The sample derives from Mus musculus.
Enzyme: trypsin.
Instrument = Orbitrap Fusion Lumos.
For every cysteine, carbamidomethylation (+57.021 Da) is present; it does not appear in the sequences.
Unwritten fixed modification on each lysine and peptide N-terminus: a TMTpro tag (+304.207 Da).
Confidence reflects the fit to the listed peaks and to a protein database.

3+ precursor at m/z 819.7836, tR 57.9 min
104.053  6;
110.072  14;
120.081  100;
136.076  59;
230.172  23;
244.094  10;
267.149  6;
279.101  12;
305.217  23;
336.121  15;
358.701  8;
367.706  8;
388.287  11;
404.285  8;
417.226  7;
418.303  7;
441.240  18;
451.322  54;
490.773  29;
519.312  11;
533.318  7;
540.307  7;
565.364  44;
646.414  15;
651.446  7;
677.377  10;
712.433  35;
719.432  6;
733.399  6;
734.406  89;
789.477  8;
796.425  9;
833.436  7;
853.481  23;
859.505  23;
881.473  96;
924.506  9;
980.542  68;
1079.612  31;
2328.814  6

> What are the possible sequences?
VDGTGFVVYDGALFFNK
How sure: very strong

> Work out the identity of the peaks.
- F immonium, 120.081
- Y immonium, 136.076
- int(DGA), 244.094
- int(YD), 279.101
- whole tag, 305.217
- int(YDG), 336.121
- b(1), 404.285
- y(1), 451.322
- b(2), 519.312
- y(2), 565.364
- b(4), 677.377
- y(3), 712.433
- b(5), 734.406
- a(6), 853.481
- y(4), 859.505
- b(6), 881.473
- b(7), 980.542
- b(8), 1079.612

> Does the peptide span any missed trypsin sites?
None present.

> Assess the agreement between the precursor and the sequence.
Theoretical m/z = 819.7818, thus error = +2.1 ppm.